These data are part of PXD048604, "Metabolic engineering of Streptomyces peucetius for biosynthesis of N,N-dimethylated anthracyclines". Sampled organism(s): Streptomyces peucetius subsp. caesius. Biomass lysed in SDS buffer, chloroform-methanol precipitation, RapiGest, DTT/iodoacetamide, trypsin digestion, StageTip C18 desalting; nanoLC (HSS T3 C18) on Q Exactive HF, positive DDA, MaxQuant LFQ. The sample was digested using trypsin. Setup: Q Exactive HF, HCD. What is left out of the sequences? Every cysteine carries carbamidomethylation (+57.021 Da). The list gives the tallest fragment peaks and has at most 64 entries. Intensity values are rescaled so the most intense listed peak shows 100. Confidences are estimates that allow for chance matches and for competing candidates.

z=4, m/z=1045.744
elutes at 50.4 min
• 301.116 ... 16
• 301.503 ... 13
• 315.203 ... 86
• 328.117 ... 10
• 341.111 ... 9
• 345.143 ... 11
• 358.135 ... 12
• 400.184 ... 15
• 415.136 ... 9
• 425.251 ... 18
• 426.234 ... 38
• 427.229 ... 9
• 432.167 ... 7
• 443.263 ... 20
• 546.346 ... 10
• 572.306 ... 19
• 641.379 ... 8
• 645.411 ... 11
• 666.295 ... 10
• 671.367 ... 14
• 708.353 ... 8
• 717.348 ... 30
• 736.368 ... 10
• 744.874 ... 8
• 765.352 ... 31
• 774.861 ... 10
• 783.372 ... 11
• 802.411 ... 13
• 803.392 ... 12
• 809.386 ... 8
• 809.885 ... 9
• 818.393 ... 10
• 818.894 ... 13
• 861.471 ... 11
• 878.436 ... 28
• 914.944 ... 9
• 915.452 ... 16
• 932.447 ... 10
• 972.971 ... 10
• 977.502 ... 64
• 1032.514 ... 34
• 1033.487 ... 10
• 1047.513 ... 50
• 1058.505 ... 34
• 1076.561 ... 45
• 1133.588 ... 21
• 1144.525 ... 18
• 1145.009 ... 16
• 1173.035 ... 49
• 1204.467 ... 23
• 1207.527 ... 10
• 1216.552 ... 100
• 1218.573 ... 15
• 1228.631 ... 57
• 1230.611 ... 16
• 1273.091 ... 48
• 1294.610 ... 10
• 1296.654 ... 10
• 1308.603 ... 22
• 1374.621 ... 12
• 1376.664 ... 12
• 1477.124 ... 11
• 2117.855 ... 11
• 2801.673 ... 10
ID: SQESPHVLVVGQDGMALSGGDGDDESREVPVTEMVEQPAK (prob. 99%)
PTMs: none | Backbone bonds with an ion: 24 of 39 | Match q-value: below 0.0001 | Neutral mass: 4178.947 Da
Peak labels:
- 1216.552: y23^2+
- 315.203: y3
- 977.502: b9
- 1228.631: y11
- 1173.035: y22^2+
- 1273.091: y24^2+
- 1076.561: b10
- 426.234: y4-NH3
- 1032.514: y9
- 1058.505: y19^2+
- 765.352: b7
- 717.348: b14^2+
- 878.436: b8
- 1308.603: y25^2+
- 1133.588: b11
- 443.263: y4
- 572.306: y5
- 1144.525: y21^2+
- 425.251: y4-H2O
- 915.452: y16^2+ M+1
- 301.116: int GQD
- 400.184: int VGQD
- 671.367: y6
- 802.411: y7
- 818.894: b16^2+ M+1
- 358.135: int GQDG
- 1376.664: b13
- 645.411: int PHVLVV
- 345.143: b3
- 818.393: b16^2+
- 1207.527: y23-H2O^2+
- 328.117: b3-NH3
- 666.295: b6
- 809.885: b16-NH3^2+
- 914.944: y16^2+
- 708.353: b14-H2O^2+
- 809.386: b16-H2O^2+
- 432.167: b4